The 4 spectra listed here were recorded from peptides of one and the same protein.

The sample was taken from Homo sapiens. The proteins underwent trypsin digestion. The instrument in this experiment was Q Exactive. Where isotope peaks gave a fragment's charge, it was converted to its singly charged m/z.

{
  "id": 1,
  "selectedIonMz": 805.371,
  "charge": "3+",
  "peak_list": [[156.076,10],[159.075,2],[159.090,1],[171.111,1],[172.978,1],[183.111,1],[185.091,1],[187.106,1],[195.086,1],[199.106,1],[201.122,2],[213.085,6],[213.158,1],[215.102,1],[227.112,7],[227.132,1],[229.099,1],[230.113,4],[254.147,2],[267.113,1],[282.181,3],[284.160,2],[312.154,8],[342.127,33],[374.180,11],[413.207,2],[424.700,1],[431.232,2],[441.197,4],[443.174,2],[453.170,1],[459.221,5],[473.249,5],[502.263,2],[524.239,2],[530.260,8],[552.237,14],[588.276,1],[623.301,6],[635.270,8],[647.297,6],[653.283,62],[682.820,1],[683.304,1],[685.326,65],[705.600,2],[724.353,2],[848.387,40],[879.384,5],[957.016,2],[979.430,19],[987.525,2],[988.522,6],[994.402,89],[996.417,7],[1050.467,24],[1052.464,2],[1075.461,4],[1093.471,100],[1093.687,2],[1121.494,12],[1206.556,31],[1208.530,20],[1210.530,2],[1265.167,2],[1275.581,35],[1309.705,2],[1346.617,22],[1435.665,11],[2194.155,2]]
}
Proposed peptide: HGEEVTPEDVLSAAMYPDVFAH
Confidence: very high, 99%
Runners-up: none
Assigned peaks:
- 156.076: y1
- 227.112: y2
- 374.180: y3
- 473.249: y4
- 588.276: y5
- 685.326: y6
- 848.387: y7
- 424.700: y7++
- 979.430: y8
- 1050.467: y9
- 1121.494: y10
- 1208.530: y11
- 195.086: b2
- 453.170: b4
- 552.237: b5
- 653.283: b6
- 879.384: b8
- 994.402: b9
- 1093.471: b10
- 1206.556: b11
- 647.297: b12++
- 682.820: b13++
- 1435.665: b14
- 635.270: b6-H2O
- 1075.461: b10-H2O
- 1275.581: b12-H2O
- 1346.617: b13-H2O
- 524.239: a5
- 159.075: int SA
- 171.111: int TP-CO
- 183.111: int VT-H2O
- 185.091: int PD-CO
- 187.106: int DV-CO
- 199.106: int TP
- 201.122: int VT
- 213.085: int PD
- 213.158: int VL
- 215.102: int DV
- 230.113: int SAA
- 312.154: int PDV
- 342.127: int PED
- 441.197: int PEDV
- 443.174: int TPED
- 459.221: int PDVF
- 530.260: int PDVFA

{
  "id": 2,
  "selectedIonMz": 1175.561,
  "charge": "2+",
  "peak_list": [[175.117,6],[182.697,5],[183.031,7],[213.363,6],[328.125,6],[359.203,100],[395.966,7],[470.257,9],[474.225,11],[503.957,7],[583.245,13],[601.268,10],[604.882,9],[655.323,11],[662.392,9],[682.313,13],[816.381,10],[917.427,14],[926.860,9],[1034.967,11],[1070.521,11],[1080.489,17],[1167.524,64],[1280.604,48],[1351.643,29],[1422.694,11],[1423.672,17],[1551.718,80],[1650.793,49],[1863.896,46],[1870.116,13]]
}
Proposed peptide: EAAGSAGGVVEAAISYTGDVADPSR
Confidence: very high, 99%
Runners-up: none
Assigned peaks:
- 175.117: y1
- 359.203: y3
- 474.225: y4
- 816.381: y8
- 917.427: y9
- 1080.489: y10
- 1167.524: y11
- 1280.604: y12
- 1351.643: y13
- 1422.694: y14
- 1551.718: y15
- 1650.793: y16
- 1863.896: y19
- 583.245: b8-H2O
- 682.313: b9-H2O

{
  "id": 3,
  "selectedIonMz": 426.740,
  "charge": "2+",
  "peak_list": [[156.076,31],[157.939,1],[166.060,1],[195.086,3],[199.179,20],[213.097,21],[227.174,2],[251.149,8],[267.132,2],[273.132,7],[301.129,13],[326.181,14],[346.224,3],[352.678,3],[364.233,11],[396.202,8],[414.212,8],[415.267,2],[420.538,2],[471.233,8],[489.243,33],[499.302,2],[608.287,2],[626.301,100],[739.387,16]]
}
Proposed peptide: LLHYLGH
Confidence: very high, 99%
Runners-up: none
Assigned peaks:
- 156.076: y1
- 213.097: y2
- 326.181: y3
- 489.243: y4
- 626.301: y5
- 739.387: y6
- 227.174: b2
- 364.233: b3
- 195.086: y2-H2O
- 471.233: y4-H2O
- 346.224: b3-H2O
- 199.179: a2
- 251.149: int LH
- 273.132: int HY-CO
- 301.129: int HY
- 414.212: int LHY

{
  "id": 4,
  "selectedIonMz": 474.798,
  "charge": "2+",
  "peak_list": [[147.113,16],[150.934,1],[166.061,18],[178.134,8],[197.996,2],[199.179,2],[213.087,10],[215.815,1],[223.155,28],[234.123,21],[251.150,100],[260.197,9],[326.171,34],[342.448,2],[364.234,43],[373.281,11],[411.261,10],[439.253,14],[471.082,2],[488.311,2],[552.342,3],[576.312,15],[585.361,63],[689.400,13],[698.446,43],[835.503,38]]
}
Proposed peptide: LHIPDIIK
Confidence: very high, 99%
Runners-up: none
Assigned peaks:
- 147.113: y1
- 260.197: y2
- 373.281: y3
- 488.311: y4
- 585.361: y5
- 698.446: y6
- 835.503: y7
- 251.150: b2
- 364.234: b3
- 576.312: b5
- 689.400: b6
- 223.155: a2
- 213.087: int PD
- 326.171: int IPD
- 439.253: int IPDI

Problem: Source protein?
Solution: Pyruvate carboxylase, mitochondrial (PC, P11498).

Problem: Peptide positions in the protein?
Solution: LHIPDIIK (97-104), LLHYLGH (500-506), EAAGSAGGVVEAAISYTGDVADPSR (691-715), HGEEVTPEDVLSAAMYPDVFAH (998-1019).

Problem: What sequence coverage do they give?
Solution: They cover 62 of 1178 residues (5%).